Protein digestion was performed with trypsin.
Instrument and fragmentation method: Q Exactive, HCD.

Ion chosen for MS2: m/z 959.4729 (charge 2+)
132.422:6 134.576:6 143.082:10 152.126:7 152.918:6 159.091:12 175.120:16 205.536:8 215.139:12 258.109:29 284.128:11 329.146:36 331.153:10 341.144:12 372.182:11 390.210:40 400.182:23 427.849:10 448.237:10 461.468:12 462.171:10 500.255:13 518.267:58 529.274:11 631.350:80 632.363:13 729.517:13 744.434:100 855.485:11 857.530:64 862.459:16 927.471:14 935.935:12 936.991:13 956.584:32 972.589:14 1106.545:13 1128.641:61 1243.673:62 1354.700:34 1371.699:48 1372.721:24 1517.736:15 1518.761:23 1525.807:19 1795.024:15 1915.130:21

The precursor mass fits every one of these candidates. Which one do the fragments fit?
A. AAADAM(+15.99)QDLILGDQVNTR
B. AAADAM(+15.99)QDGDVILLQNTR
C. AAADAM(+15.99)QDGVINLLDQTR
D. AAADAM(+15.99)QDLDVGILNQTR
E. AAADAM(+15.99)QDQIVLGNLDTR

Answer: B
b and y ions matched: 9 for A, 14 for B, 8 for C, 11 for D and 8 for E.

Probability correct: 0.98
Assignments: 744.434 = y6, 631.350 = y5, 857.530 = y7, 1243.673 = y11, 1128.641 = y10, 518.267 = y4, 1371.699 = y12, 390.210 = y3, 329.146 = b4, 1354.700 = y12-NH3, 956.584 = y8, 258.109 = internal-AAD, 400.182 = b5, 1518.761 = y13, 1525.807 = y14-CH4SO, 175.120 = y1, 927.471 = prec-CH4SO^2+, 500.255 = y4-H2O, 143.082 = b2